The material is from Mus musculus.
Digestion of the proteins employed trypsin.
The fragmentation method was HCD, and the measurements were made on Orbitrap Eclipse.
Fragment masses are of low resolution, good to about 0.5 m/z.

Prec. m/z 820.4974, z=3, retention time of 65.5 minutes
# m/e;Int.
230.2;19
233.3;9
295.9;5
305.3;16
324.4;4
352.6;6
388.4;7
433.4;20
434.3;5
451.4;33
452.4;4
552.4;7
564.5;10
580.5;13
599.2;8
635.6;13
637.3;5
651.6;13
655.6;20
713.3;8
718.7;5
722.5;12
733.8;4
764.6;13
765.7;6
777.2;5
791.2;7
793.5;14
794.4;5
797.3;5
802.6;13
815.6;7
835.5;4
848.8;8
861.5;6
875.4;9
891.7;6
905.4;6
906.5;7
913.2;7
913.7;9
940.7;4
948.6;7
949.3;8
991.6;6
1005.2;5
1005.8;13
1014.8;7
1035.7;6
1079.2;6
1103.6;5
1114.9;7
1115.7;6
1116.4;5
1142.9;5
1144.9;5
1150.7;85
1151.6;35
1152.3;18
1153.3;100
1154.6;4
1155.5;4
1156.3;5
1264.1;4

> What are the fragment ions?
451.4 -> y1 +K[+304.2071] | 564.5 -> y2 +I | 635.6 -> y3 +A | 764.6 -> y4 +E | 655.6 -> y6(2+) +LK[+304.2071] | 713.3 -> y7(2+) +D | 940.7 -> y12(2+) | 433.4 -> b1 +[+304.2071]-Q | 651.6 -> b3 +FA | 722.5 -> b4 +A | 793.5 -> b5 +A | 906.5 -> b6 +L | 1035.7 -> b7 +E | 1150.7 -> b8 +D | 848.8 -> b10(2+) +LK[+304.2071] | 913.2 -> b11(2+) +E | 948.6 -> b12(2+) +A | 552.4 -> a2 | 580.5 -> b2 or y10(3+) | 434.3 -> b1 isotope | 452.4 -> y1 isotope | 765.7 -> y4 isotope | 794.4 -> b5 isotope | 1151.6 -> b8 isotope

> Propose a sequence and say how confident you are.
[+304.2071]-QFAAALEDLK[+304.2071]EAIK[+304.2071], firm

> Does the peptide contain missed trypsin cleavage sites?
1, C-terminal to K10.

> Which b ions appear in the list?
b1, b3, b4, b5, b6, b7, b8, b10, b11 and b12.

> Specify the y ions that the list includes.
y1, y2, y3, y4, y6, y7 and y12.

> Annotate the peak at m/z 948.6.
The peak at m/z 948.6 comes from b12(2+), that is, the first 12 residues (QFAAALEDLKEA), charge 2+.